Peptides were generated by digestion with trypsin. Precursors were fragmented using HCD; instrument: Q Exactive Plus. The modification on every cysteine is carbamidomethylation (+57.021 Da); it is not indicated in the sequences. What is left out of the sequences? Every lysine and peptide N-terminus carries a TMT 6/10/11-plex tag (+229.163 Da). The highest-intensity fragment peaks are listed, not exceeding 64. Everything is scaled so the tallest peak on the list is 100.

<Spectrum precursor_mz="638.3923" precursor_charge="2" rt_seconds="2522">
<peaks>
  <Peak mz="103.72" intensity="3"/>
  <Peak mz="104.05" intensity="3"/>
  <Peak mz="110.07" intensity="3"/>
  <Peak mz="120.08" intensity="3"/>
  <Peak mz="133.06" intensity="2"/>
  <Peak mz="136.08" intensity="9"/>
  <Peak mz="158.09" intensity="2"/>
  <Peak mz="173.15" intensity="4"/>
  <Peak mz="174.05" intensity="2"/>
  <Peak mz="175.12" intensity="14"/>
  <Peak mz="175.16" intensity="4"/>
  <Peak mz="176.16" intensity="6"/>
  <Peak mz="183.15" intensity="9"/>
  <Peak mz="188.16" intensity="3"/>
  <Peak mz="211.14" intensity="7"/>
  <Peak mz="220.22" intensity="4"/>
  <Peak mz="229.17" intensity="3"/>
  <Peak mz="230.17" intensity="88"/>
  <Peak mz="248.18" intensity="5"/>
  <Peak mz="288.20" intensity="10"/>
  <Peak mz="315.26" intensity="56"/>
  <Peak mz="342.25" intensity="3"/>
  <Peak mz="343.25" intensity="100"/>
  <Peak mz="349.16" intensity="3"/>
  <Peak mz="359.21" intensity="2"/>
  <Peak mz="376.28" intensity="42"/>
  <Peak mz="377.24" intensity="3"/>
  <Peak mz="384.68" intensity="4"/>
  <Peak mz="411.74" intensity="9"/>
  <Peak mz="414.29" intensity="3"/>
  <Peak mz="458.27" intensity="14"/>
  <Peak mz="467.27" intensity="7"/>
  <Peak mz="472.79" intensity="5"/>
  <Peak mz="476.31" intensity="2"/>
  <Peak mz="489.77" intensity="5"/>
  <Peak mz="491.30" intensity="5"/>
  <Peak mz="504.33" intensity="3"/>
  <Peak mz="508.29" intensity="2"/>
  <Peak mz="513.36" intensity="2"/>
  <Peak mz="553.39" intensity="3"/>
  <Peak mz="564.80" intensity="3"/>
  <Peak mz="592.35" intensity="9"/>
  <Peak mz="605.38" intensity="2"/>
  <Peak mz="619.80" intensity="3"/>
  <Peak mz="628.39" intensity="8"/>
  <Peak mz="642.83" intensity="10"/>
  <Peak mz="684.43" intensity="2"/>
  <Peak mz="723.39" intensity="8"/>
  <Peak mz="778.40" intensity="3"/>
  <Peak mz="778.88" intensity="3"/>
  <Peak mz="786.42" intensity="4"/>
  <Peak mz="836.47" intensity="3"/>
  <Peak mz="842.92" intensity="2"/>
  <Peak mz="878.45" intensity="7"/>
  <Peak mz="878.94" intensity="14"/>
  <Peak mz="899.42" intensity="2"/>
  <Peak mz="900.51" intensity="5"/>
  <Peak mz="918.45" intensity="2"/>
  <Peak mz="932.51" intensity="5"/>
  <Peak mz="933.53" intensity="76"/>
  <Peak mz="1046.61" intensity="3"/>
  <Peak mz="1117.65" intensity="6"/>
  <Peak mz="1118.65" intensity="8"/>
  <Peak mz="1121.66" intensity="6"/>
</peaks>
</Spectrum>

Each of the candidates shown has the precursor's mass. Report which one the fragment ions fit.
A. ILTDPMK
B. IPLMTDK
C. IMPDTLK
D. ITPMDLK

It's B: IPLMTDK. b and y ions matched: 5 for A, 11 for B, 5 for C and 5 for D.

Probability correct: 0.99
Interpreted peaks: 343.25 is b1, 230.17 is whole tag, 933.53 is y6, 315.26 is a1, 376.28 is y1, 592.35 is y3, 183.15 is int PL-CO, 723.39 is y4, 211.14 is int PL, 467.27 is y6(2+), 900.51 is b6, 491.30 is y2, 104.05 is immonium M, 836.47 is y5, 553.39 is b3, 684.43 is b4